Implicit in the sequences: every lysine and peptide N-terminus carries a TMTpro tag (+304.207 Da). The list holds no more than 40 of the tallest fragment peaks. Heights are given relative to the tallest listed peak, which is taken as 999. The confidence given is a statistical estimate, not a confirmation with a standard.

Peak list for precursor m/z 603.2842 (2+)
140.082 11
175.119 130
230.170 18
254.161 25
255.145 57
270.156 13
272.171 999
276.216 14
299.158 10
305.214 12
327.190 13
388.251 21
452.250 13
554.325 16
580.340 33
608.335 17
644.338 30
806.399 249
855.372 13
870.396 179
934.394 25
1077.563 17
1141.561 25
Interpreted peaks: 175.119 (y1), 272.171 (y2), 452.250 (b1), 934.394 (b5), 254.161 (y2-H2O), 255.145 (y2-NH3), 608.335 (b3-CH4SO), 870.396 (b5-CH4SO), 644.338 (a3), 305.214 (whole tag)
What it could be:
* M[Oxidation]GYM[Oxidation]DPR, probability 0.95
Theoretical neutral mass: 1204.5541 Da | Precursor mass error: -0.2 ppm | Protein's organism: Mus musculus | Order not fixed by the main ion series: G2-D5

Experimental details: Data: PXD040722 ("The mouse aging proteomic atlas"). The biological material was derived from Mus musculus. Sample details: strain: C57BL/6J; genotype: wild type; mixed in run: ages 6, 15, 24 and 30 months. Proteins were digested with trypsin. Acquired on Orbitrap Fusion Lumos.